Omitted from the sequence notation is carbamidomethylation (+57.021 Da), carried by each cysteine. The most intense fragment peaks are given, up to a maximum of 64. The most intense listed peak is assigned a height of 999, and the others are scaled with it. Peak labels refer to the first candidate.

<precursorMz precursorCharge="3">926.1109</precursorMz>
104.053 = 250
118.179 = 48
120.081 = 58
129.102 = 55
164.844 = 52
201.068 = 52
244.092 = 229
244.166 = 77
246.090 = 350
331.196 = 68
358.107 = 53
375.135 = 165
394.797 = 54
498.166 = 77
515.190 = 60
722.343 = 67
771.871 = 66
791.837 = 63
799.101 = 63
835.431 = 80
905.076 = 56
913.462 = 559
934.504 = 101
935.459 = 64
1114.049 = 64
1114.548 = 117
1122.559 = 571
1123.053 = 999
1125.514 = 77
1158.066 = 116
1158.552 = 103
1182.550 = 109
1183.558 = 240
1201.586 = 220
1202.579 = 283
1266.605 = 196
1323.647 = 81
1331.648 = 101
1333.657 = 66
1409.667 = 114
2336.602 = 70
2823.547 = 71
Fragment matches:
104.053	immonium M
129.102	y1-H2O
244.092	int(NE)
244.166	y2
246.090	b2
331.196	y3
358.107	b3-NH3
375.135	b3
515.190	b5-H2O
913.462	y8
1114.049	y21-NH3 2+
1114.548	y21-NH3 2+ 13C
1122.559	y21 2+
1123.053	y21 2+ 13C
1158.066	y22 2+
1182.550	y11
1201.586	y23 2+
1409.667	y13
Leading candidate: MNESAPTGITDHIVQGPDPNLEESPK [0.90]
Modifications: none
Theoretical neutral mass: 2775.3021 Da
Bond coverage: 9 of 25
From protein: OCIA domain-containing protein 1 (OCIAD1, Q9NX40)
Position in protein: 168-193
Precursor neutral mass: 2775.311 Da

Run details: Sample species: Homo sapiens. Recorded for this sample: method: Q Exactive, LC-MS/MS. Acquired with HCD fragmentation.